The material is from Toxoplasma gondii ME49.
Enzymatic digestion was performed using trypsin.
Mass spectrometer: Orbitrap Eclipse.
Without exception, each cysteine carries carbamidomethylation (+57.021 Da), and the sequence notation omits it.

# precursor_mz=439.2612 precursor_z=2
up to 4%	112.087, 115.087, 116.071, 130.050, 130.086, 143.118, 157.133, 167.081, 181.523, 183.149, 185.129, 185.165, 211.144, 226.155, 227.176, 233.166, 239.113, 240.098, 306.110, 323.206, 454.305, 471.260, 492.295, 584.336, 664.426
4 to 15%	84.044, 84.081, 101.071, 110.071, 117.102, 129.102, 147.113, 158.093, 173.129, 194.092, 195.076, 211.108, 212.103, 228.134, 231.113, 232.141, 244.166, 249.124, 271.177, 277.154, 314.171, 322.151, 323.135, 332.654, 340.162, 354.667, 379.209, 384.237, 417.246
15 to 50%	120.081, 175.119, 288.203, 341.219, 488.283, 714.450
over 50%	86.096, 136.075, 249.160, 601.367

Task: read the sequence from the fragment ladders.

The precursor ion at m/z 439.2612 carries charge 2+, so its neutral mass is 876.508 Da.

Take water plus a proton (19.018) as the start and read the y series from the C-terminus:
y1 175.119: +156.101 = R
y2 288.203: +113.084 = L/I
y3 417.246: +129.043 = E
y4 488.283: +71.037 = A
y5 601.367: +113.084 = L/I
y6 714.450: +113.083 = L/I
Delta mass, final y ion to intact peptide (MH+): 163.07 = Y

Result: YLLAELR, 876.507 Da (calculated). The ladders do not distinguish L from I.

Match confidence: high, 99%
Matched peaks:
601.37  y(5)
136.08  imm. Y
249.16  a(2)
86.10  imm. L/I
488.28  y(4)
714.45  y(6)
288.20  y(2)
175.12  y(1)
277.15  b(2)
158.09  y(1)-NH3
84.04  imm. E-H2O
417.25  y(3)
314.17  internal LAE
271.18  y(2)-NH3
584.34  y(5)-NH3
185.13  internal LA
157.13  internal LA-CO
112.09  imm. R-NH3
471.26  y(4)-NH3
227.18  internal LL